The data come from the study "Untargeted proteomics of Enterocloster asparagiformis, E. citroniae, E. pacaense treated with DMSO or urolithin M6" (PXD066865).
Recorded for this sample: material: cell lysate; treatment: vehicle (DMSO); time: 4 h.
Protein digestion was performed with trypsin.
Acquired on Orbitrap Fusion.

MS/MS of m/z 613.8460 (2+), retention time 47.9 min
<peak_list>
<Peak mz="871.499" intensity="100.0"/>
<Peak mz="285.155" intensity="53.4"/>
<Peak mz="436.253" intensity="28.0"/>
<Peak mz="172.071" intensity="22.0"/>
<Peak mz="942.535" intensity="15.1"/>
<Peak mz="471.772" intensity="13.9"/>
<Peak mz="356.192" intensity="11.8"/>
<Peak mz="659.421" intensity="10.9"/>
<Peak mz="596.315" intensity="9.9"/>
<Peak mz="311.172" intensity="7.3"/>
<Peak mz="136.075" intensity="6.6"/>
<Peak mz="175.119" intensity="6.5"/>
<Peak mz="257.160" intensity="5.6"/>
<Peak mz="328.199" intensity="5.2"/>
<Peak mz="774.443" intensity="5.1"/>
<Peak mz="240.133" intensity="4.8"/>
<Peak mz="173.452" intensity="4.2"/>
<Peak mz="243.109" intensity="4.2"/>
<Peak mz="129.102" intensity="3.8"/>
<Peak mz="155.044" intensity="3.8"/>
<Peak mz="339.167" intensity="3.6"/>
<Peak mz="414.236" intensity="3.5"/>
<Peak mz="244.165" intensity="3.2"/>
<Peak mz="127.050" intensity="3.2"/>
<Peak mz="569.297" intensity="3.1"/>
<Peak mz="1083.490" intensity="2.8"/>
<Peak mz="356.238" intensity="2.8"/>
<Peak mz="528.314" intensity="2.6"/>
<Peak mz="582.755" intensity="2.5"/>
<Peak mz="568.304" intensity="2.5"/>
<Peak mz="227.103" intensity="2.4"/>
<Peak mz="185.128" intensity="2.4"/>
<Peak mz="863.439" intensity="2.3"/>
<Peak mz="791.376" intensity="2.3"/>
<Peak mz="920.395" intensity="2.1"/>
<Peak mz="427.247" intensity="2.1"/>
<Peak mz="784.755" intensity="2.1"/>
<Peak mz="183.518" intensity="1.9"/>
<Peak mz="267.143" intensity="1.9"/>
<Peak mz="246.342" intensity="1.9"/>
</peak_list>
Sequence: GNLAPDSAVVKR (99%)
Modified residues: none | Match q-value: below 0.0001 | Taxon: Enterocloster hominis | Neutral mass: 1225.677 Da | Residues whose order the peaks leave open: G1-N2, S7-K11
Peak assignments:
m/z 871.50: y8
m/z 285.16: b3
m/z 436.25: y8++
m/z 172.07: b2
m/z 942.54: y9
m/z 471.77: y9++
m/z 356.19: b4
m/z 659.42: y6
m/z 175.12: y1
m/z 257.16: a3
m/z 328.20: a4
m/z 774.44: y7
m/z 155.04: b2-NH3
m/z 339.17: b4-NH3
m/z 569.30: PDSAVV internal
m/z 528.31: y10++
m/z 185.13: LA internal
m/z 427.25: y8-H2O++
m/z 267.14: b3-H2O